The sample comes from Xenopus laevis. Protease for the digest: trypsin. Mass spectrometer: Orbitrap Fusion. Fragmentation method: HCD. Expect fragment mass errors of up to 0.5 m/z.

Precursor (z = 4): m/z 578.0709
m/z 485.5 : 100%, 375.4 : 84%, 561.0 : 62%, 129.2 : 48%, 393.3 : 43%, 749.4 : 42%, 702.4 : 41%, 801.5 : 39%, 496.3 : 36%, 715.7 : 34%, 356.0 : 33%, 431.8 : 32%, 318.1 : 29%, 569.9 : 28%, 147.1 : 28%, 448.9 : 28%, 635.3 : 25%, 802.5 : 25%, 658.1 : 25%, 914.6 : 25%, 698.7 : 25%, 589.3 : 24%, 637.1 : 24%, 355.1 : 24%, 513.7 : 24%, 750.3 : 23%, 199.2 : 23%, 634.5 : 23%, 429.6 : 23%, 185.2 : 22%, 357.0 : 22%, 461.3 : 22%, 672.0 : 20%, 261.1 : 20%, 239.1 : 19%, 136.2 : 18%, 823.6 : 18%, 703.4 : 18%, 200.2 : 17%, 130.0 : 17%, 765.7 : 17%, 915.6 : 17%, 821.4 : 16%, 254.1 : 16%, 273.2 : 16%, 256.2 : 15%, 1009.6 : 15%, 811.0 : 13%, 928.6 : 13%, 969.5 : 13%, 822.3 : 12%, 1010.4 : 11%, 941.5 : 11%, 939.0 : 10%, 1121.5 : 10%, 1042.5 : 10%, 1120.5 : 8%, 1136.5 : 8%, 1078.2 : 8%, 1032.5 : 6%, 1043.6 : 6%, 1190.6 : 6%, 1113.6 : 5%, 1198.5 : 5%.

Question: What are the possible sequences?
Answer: VRHIENLEEFQLVLKEAGGK
Estimated confidence: 99%
Alternatives: none close

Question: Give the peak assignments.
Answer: y(1) = 147.1; y(3) = 261.1; y(5) = 461.3; y(6) = 589.3; y(7) = 702.4; y(8) = 801.5; y(9) = 914.6; y(10) = 1042.5; b(2) = 256.2; b(3) = 393.3; b(5) = 635.3; b(6) = 749.4; b(6)++ = 375.4; b(7)++ = 431.8; b(8)++ = 496.3; b(9) = 1120.5; b(9)++ = 561.0; b(10)++ = 634.5; y(7) iso1 = 703.4; b(6) iso1 = 750.3; y(8) iso1 = 802.5; y(9) iso1 = 915.6; y(10) iso1 = 1043.6

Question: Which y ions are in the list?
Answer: y1, y3, y5, y6, y7, y8, y9 and y10.

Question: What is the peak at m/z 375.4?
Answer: The peak at m/z 375.4 comes from b(6)++, that is, the first 6 residues (VRHIEN), charge 2+.

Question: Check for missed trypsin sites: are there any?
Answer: No cut occurred after R2 and K15, so the count is 2.